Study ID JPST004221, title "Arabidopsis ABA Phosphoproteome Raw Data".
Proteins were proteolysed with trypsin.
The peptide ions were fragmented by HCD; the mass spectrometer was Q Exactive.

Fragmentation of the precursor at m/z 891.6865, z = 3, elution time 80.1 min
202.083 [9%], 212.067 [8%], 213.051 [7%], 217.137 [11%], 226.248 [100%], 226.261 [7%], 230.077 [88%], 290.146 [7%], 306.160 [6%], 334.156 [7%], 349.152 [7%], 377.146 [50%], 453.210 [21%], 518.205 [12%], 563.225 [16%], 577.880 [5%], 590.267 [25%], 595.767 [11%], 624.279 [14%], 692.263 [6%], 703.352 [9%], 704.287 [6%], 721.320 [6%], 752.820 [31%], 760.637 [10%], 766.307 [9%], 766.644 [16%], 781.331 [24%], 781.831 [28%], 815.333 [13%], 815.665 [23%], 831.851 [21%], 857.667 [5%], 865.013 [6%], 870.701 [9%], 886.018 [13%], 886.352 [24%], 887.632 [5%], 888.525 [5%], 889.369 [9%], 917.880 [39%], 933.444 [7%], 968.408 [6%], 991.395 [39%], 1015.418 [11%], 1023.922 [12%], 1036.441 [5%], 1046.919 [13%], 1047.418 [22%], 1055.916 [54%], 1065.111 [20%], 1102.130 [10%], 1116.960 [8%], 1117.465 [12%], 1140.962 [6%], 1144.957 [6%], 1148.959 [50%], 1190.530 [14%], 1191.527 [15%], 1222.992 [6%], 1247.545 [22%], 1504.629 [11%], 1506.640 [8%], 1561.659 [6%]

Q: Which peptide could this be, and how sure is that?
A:
  DNFWEM[Oxidation]GDTGPC[Carbamidomethyl]GPC[Carbamidomethyl]TEIHYDR (confident, 99%)

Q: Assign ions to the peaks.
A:
202.083	a2
212.067	b2-H2O
213.051	b2-NH3
230.077	b2
290.146	y2
306.160	int FW-CO
334.156	int FW
349.152	a3
377.146	b3
453.210	y3
563.225	b4
590.267	y4
595.767	y9^2
624.279	y10^2
692.263	b5
703.352	y5
704.287	y11^2
752.820	y12^2
766.307	y19^3
766.644	y19^3 isotope
781.331	y13^2
781.831	y13^2 isotope
815.333	y20^3
815.665	y20^3 isotope
831.851	y14^2
886.018	precursor-NH3^3
886.352	precursor-NH3^3 isotope
889.369	y15^2
917.880	y16^2
933.444	y7
991.395	y17^2
1023.922	y18-CH4SO^2
1046.919	y18-H2O^2
1047.418	y18-H2O^2 isotope
1055.916	y18^2
1116.960	y19-CH4SO^2
1117.465	y19-CH4SO^2 isotope
1148.959	y19^2
1190.530	y9
1191.527	y9 isotope
1247.545	y10
1504.629	y12
1561.659	y13